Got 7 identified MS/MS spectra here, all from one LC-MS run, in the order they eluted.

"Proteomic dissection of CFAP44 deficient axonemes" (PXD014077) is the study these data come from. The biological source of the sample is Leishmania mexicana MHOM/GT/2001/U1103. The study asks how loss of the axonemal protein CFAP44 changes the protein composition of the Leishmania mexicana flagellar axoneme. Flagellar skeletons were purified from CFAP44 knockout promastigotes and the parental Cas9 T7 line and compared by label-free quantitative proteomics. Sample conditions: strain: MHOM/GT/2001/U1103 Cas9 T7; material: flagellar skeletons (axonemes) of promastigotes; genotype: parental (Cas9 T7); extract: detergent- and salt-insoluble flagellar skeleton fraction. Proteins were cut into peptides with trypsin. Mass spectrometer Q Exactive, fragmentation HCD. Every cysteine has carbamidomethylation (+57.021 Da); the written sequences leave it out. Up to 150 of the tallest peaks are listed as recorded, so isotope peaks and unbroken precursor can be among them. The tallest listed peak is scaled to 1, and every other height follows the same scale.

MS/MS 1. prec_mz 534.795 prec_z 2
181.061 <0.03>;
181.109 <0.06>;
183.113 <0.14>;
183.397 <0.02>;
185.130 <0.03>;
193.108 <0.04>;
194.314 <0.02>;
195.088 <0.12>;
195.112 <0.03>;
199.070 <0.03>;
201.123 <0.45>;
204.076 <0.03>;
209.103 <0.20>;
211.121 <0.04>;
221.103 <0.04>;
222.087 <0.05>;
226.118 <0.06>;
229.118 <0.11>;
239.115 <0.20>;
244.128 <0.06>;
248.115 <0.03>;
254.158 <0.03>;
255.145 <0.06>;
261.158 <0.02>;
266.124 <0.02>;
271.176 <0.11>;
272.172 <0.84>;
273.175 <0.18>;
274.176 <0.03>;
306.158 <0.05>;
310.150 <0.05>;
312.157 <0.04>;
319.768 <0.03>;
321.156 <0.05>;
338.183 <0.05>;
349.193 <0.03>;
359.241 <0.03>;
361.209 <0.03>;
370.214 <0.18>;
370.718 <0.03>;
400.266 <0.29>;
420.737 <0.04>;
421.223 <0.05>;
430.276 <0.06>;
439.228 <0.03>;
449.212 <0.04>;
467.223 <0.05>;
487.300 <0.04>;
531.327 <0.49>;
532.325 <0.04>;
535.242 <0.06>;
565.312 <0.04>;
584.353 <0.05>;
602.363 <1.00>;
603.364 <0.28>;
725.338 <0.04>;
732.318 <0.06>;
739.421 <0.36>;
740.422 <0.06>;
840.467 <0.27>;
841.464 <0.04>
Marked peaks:
mz,ion
359.241,y3 +ALR
430.276,y4 +A
531.327,y5 +T
602.363,y6 +A
739.421,y7 +H
370.214,y7²⁺
840.467,y8 +T
420.737,y8²⁺
229.118,b2 +EV
467.223,b4 +TH
271.176,y2-NH3
584.353,y6-H2O
361.209,y7-H2O²⁺
312.157,b3-H2O
449.212,b4-H2O
201.123,a2
439.228,a4
181.109,internal-HA-CO
185.130,internal-AL
209.103,internal-HA
211.121,internal-TH-CO
221.103,internal-TH-H2O
226.118,internal-ATA-H2O
239.115,internal-TH
244.128,internal-ATA
310.150,internal-THA
338.183,internal-VTH
370.718,y7²⁺ isotope
532.325,y5 isotope
603.364,y6 isotope
740.422,y7 isotope
841.464,y8 isotope
Candidates:
1) EVTHATAALR [0.99]
Modifications: none
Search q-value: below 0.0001
Measured neutral mass: 1067.575 Da

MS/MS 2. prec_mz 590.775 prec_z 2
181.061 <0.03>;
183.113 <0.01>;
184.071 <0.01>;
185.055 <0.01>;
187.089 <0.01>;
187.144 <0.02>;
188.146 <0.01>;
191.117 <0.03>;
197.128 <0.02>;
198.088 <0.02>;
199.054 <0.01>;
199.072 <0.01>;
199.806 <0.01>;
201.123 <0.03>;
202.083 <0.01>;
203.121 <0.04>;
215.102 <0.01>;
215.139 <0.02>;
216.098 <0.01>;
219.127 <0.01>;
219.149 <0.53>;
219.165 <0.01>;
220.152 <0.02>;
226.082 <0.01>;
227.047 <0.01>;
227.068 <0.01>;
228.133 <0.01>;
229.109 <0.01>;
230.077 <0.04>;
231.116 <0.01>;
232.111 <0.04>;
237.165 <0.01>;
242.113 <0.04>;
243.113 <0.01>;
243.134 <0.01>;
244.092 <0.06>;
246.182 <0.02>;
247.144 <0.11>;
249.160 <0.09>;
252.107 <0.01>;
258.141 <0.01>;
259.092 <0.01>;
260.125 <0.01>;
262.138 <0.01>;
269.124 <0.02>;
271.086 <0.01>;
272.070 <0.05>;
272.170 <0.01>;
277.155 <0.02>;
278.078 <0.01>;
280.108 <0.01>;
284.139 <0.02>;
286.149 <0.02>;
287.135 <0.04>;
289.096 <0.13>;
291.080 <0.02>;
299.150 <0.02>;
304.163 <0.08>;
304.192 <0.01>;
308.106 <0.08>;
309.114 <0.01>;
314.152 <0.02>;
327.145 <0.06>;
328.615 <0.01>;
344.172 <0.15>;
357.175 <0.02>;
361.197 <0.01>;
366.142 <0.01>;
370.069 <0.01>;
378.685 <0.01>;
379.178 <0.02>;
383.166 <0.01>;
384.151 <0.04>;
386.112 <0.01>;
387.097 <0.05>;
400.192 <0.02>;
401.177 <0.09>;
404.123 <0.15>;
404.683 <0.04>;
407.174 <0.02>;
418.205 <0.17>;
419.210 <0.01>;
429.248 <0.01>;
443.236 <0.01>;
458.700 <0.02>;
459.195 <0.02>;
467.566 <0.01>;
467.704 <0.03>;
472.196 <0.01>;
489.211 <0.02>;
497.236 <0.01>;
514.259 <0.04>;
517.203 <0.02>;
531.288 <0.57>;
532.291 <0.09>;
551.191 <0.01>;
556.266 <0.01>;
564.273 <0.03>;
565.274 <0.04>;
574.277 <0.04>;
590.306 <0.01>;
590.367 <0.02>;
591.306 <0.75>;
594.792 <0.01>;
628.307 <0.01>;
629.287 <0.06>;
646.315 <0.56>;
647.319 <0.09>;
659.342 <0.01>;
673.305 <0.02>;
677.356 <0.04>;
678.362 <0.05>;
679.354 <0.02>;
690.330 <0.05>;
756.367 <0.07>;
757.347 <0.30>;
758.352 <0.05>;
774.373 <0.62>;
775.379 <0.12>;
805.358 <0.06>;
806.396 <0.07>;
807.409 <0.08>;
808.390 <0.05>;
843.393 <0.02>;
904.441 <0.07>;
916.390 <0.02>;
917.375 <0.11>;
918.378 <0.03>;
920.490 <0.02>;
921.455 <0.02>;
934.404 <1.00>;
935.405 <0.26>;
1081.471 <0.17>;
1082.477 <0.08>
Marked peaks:
mz,ion
304.163,y2 +ER
418.205,y3 +N
531.288,y4 +L
646.315,y5 +D
774.373,y6 +Q
934.404,y7 +C
467.704,y7²⁺
1081.471,y8 +F
247.144,b2 +VF
407.174,b3 +C
286.149,y2-H2O
287.135,y2-NH3
400.192,y3-H2O
401.177,y3-NH3
514.259,y4-NH3
628.307,y5-H2O
629.287,y5-NH3
756.367,y6-H2O
757.347,y6-NH3
378.685,y6-H2O²⁺
916.390,y7-H2O
917.375,y7-NH3
458.700,y7-H2O²⁺
459.195,y7-NH3²⁺
219.149,a2
379.178,a3
216.098,internal-QD-CO
228.133,internal-LN
244.092,internal-QD
289.096,internal-CQ
308.106,internal-FC
357.175,internal-QDL
404.123,internal-CQD
517.203,internal-CQDL
551.191,internal-FCQD
220.152,a2 isotope
419.210,y3 isotope
532.291,y4 isotope
647.319,y5 isotope
758.352,y6-NH3 isotope
775.379,y6 isotope
918.378,y7-NH3 isotope
935.405,y7 isotope
1082.477,y8 isotope
Candidates:
1) VFCQDLNER [0.99]
Modifications: only the fixed ones
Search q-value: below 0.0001
Measured neutral mass: 1179.535 Da

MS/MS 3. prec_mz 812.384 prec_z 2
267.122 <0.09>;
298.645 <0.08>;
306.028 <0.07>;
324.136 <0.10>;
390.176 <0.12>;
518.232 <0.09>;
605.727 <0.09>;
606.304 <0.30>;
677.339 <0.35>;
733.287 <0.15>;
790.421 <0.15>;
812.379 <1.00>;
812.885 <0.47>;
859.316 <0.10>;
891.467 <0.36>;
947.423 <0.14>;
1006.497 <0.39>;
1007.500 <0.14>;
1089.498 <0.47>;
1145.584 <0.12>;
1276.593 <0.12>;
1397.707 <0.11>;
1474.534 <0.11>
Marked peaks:
mz,ion
606.304,y5
677.339,y6 +A
790.421,y7 +L
891.467,y8 +T
1006.497,y9 +D
733.287,b6
947.423,b8 +TL
1089.498,b10 +AA
390.176,y3-NH3
518.232,y4-NH3
812.379,prec²⁺
812.885,prec²⁺ isotope
1007.500,y9 isotope
Candidates:
1) MSNERDTLAAQMTR [0.90]
Modifications: none
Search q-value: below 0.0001
Measured neutral mass: 1622.753 Da

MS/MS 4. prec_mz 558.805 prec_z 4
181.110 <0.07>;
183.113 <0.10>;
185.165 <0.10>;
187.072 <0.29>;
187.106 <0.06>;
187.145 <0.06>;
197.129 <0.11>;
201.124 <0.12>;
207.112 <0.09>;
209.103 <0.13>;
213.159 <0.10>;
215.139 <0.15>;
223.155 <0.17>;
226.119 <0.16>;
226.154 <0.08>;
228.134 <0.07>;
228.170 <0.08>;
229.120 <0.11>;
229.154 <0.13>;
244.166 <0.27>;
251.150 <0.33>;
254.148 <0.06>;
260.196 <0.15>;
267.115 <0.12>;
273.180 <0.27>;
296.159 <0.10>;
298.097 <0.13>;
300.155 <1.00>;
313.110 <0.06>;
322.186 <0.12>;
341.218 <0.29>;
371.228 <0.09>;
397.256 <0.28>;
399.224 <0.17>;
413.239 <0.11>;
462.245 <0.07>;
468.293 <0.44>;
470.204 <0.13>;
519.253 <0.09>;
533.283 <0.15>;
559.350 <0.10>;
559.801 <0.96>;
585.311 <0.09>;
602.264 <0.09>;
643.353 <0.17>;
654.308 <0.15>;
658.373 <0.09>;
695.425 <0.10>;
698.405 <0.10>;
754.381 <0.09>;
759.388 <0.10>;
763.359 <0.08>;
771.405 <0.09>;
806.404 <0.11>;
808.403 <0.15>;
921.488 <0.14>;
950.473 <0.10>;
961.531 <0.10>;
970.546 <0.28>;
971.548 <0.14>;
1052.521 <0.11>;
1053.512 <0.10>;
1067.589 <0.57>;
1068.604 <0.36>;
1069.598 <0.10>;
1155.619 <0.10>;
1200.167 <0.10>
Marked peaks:
mz,ion
260.196,y2 +LK
397.256,y3 +H
468.293,y4 +A
695.425,y6 +NI
970.546,y9 +GAF
1067.589,y10 +P
300.155,b3 +IGE
413.239,b4 +I
226.119,internal-PGA
322.186,internal-IAH
399.224,internal-GEIV
971.548,y9 isotope
Candidates:
1) IGEIVKVECHPGAFNIAHLK [0.90]
Modifications: only the fixed ones
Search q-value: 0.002
Measured neutral mass: 2231.191 Da

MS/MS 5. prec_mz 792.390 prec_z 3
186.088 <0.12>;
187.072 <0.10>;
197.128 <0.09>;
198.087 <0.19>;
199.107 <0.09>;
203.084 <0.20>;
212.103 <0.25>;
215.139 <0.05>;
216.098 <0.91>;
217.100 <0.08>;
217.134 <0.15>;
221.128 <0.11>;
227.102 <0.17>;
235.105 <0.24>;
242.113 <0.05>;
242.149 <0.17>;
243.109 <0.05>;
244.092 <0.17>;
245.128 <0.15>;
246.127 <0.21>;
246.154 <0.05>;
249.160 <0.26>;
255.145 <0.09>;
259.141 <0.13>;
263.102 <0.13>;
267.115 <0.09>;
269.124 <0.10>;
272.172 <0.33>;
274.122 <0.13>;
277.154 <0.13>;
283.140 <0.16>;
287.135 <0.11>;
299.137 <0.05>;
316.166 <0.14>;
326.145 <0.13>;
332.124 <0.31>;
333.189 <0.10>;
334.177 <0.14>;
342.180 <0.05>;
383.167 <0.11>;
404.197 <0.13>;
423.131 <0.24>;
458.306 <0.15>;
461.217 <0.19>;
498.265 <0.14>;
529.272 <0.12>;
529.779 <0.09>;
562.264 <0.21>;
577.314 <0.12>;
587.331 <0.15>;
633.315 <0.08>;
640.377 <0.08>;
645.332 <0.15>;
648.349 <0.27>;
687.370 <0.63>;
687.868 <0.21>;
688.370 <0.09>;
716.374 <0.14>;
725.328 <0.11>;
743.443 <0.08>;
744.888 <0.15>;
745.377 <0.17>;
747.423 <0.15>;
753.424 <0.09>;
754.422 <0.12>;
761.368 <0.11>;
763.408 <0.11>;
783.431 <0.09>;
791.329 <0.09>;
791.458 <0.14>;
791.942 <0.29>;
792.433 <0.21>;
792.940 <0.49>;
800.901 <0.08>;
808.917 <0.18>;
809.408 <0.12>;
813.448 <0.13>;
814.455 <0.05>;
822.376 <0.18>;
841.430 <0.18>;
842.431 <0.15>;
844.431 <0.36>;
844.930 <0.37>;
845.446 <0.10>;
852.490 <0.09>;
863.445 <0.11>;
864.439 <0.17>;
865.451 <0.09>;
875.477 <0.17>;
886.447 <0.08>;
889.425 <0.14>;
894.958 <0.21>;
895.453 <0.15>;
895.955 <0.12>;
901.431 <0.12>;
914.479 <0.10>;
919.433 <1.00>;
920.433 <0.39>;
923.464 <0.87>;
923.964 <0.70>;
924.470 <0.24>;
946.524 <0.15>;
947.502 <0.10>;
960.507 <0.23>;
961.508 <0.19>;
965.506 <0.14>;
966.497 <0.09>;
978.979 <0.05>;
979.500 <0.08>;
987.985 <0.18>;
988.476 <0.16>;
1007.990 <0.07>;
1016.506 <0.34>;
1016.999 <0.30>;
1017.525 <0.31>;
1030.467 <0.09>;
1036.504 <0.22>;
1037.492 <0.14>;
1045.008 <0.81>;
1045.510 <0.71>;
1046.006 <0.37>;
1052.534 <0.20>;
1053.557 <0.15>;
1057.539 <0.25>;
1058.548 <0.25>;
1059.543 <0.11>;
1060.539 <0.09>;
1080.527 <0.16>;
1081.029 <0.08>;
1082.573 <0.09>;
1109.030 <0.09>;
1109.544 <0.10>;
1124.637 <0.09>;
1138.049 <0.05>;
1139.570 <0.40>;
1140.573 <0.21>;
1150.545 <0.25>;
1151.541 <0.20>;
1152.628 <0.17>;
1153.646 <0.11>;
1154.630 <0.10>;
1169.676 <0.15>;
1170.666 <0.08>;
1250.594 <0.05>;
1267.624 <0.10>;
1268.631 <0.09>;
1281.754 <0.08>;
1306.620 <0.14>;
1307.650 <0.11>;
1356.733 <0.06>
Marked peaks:
mz,ion
577.314,y5
648.349,y6 +A
747.423,y7 +V
875.477,y8 +Q
946.524,y9 +A
587.331,y11²⁺ +RA
687.370,y13²⁺ +AE
744.888,y14²⁺ +D
808.917,y15²⁺ +Q
844.431,y16²⁺ +A
894.958,y17²⁺ +T
923.464,y18²⁺ +G
987.985,y19²⁺ +E
1016.506,y20²⁺ +G
1045.008,y21²⁺ +G
1080.527,y22²⁺ +A
1109.030,y23²⁺ +G
216.098,b3 +TGG
287.135,b4 +A
245.128,y2-NH3
316.166,y6-NH3²⁺
886.447,y17-NH3²⁺
978.979,y19-H2O²⁺
1007.990,y20-NH3²⁺
1036.504,y21-NH3²⁺
198.087,b3-H2O
269.124,b4-H2O
326.145,b5-H2O
383.167,b6-H2O
259.141,a4
186.088,internal-GGA
242.149,internal-VAA
243.109,internal-GGAG
244.092,internal-GGE
274.122,internal-AAM
217.100,b3 isotope
687.868,y13²⁺ isotope
688.370,y13²⁺ 2nd isotope
844.930,y16²⁺ isotope
895.453,y17²⁺ isotope
895.955,y17²⁺ 2nd isotope
923.964,y18²⁺ isotope
924.470,y18²⁺ 2nd isotope
1016.999,y20²⁺ isotope
1045.510,y21²⁺ isotope
1046.006,y21²⁺ 2nd isotope
1081.029,y22²⁺ isotope
Candidates:
1) TGGAGGEGTAQDAERAAQVAAMLSR [0.90]
Modifications: none
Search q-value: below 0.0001
Measured neutral mass: 2374.148 Da
Likely co-fragmented peptide: LYGVNFQQNWSAR, 2+, precursor 791.89. Ions: y2 246.154, b2 277.154, y3 333.189, b3 334.177, y5 633.315, y6 761.368, y7 889.425, y9 1150.545, b10 1250.594

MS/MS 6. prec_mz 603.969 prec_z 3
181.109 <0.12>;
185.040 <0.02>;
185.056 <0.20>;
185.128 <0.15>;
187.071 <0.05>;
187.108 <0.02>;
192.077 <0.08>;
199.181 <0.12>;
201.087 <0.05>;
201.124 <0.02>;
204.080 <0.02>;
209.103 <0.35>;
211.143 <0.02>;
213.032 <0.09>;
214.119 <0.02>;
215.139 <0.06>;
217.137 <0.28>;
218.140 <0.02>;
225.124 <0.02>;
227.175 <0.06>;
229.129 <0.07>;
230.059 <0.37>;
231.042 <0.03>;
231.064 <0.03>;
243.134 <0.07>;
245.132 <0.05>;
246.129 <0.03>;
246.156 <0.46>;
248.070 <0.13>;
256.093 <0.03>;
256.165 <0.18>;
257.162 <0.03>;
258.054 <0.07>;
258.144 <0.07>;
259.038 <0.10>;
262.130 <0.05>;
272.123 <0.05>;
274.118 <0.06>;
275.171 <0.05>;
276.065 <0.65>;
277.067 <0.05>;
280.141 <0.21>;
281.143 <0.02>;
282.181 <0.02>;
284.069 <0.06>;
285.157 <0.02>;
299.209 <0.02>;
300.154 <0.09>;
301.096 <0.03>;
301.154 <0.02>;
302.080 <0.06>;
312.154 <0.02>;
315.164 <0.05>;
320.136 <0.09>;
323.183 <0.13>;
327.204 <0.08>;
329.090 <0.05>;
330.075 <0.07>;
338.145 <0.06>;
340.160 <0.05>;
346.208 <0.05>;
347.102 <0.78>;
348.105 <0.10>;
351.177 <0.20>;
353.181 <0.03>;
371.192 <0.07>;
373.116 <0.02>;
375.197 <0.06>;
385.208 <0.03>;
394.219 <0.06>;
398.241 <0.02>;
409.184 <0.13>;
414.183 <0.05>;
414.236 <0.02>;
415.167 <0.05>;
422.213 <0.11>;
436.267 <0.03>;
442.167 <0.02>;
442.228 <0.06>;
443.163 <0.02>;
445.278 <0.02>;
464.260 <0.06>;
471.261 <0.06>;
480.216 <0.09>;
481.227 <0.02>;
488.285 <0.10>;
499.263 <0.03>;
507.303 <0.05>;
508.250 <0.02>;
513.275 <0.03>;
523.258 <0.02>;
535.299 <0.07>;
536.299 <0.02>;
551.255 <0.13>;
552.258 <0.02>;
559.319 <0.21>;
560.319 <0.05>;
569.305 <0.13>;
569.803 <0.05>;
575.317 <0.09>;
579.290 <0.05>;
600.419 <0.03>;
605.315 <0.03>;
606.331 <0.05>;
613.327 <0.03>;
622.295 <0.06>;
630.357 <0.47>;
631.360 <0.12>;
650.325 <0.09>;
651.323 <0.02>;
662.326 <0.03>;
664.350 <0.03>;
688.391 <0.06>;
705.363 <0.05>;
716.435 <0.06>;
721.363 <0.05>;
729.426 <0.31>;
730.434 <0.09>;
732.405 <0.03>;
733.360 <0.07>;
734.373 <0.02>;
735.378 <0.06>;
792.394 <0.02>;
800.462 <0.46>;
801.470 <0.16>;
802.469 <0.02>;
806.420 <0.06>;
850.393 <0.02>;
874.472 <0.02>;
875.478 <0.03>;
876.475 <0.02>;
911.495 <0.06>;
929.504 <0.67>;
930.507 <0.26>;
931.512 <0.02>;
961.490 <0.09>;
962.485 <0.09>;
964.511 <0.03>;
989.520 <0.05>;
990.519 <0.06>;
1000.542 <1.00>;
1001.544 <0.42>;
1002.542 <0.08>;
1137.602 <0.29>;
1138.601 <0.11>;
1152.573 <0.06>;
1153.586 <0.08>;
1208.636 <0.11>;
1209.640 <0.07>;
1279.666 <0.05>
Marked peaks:
mz,ion
246.156,y2 +AR
375.197,y3 +E
488.285,y4 +L
559.319,y5 +A
630.357,y6 +A
729.426,y7 +V
800.462,y8 +A
929.504,y9 +E
1000.542,y10 +A
1137.602,y11 +H
569.305,y11²⁺
1208.636,y12 +A
1279.666,y13 +A
732.405,y15²⁺ +LA
276.065,b2 +CD
347.102,b3 +A
229.129,y2-NH3
471.261,y4-NH3
613.327,y6-NH3
911.495,y9-H2O
258.054,b2-H2O
329.090,b3-H2O
248.070,a2
181.109,internal-AH-CO
185.128,internal-AL
187.071,internal-DA
201.087,internal-AE
209.103,internal-AH
214.119,internal-AAA
215.139,internal-LE-CO
225.124,internal-LE-H2O
243.134,internal-LE
256.165,internal-ALA
272.123,internal-AEA
280.141,internal-AAH
300.154,internal-DAL
320.136,internal-HAE-H2O
327.204,internal-ALAA
338.145,internal-HAE
351.177,internal-AAAH
371.192,internal-DALA
385.208,internal-AALE
409.184,internal-AHAE
277.067,b2 isotope
281.143,internal-AAH isotope
348.105,b3 isotope
560.319,y5 isotope
569.803,y11²⁺ isotope
631.360,y6 isotope
730.434,y7 isotope
801.470,y8 isotope
802.469,y8 2nd isotope
930.507,y9 isotope
931.512,y9 2nd isotope
1001.544,y10 isotope
1002.542,y10 2nd isotope
1138.601,y11 isotope
1209.640,y12 isotope
Candidates:
1) CDALAAAHAEAVAALEAR [0.99]
Modifications: only the fixed ones
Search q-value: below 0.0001
Measured neutral mass: 1808.885 Da

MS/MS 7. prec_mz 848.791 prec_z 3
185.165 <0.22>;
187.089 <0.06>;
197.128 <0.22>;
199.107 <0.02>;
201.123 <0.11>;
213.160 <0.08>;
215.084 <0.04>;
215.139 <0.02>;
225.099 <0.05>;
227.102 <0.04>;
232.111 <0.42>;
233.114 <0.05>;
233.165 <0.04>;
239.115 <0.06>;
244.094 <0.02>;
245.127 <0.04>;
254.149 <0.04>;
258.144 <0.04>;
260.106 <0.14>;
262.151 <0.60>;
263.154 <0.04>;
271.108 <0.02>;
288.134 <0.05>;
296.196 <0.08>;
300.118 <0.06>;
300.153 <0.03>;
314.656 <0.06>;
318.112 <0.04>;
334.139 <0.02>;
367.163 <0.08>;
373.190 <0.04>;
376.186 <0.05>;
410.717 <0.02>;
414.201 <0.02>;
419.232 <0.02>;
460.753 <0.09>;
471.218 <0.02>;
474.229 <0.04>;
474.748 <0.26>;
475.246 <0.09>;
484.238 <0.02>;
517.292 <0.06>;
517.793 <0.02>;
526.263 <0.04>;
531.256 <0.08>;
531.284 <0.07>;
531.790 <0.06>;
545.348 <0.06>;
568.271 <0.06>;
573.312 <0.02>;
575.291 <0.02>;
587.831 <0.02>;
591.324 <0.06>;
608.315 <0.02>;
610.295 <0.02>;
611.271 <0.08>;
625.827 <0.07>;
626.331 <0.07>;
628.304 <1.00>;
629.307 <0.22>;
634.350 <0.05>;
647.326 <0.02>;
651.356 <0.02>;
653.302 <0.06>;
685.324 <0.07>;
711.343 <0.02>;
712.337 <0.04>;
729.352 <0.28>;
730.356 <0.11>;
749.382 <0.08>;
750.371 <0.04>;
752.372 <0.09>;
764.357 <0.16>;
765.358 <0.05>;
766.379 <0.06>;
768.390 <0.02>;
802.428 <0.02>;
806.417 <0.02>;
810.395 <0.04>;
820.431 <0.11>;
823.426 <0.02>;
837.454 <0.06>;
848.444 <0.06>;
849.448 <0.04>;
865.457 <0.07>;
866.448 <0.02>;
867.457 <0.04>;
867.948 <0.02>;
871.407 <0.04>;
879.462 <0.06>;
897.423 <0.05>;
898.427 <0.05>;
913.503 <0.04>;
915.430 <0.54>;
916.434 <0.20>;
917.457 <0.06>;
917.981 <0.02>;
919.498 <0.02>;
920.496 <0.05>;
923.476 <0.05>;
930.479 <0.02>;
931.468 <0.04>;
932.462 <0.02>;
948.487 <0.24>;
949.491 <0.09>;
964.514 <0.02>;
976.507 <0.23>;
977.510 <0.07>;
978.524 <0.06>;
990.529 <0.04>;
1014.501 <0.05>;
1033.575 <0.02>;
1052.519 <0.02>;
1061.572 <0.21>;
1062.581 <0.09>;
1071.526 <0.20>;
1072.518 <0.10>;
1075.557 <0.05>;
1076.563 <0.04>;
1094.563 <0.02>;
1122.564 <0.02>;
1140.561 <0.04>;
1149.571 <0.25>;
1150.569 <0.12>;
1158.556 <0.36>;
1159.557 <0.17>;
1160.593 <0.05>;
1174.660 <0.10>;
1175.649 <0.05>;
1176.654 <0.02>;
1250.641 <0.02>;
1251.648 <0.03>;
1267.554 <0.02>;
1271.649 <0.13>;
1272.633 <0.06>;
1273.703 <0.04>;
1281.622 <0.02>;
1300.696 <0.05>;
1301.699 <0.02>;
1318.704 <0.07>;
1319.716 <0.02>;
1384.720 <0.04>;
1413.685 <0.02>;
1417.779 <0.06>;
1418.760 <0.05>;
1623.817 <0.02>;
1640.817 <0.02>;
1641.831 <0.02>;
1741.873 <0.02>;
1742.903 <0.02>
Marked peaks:
mz,ion
262.151,y2 +SR
474.229,y4 +PD
531.256,y5 +G
628.304,y6 +P
314.656,y6²⁺
729.352,y7 +T
915.430,y8 +W
1014.501,y9 +V
1071.526,y10 +G
1158.556,y11 +S
1271.649,y12 +L
1384.720,y13 +L
1741.873,y16 +TQQ
213.160,b2 +LV
245.127,y2-NH3
610.295,y6-H2O
711.343,y7-H2O
897.423,y8-H2O
1623.817,y15-NH3
931.468,y17-NH3²⁺
185.165,a2
197.128,internal-VP
199.107,internal-TP
201.123,internal-LS
239.115,internal-TH
258.144,internal-VGT
288.134,internal-WT
296.196,internal-VPV
300.118,internal-PDS
367.163,internal-PGPD
591.324,internal-PVVGTH
263.154,y2 isotope
629.307,y6 isotope
730.356,y7 isotope
898.427,y8-H2O isotope
916.434,y8 isotope
1159.557,y11 isotope
Candidates:
1) LVPVVGTHTQQLLSGVWTPGPDSR [0.99]
Modifications: none
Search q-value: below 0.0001
Measured neutral mass: 2543.351 Da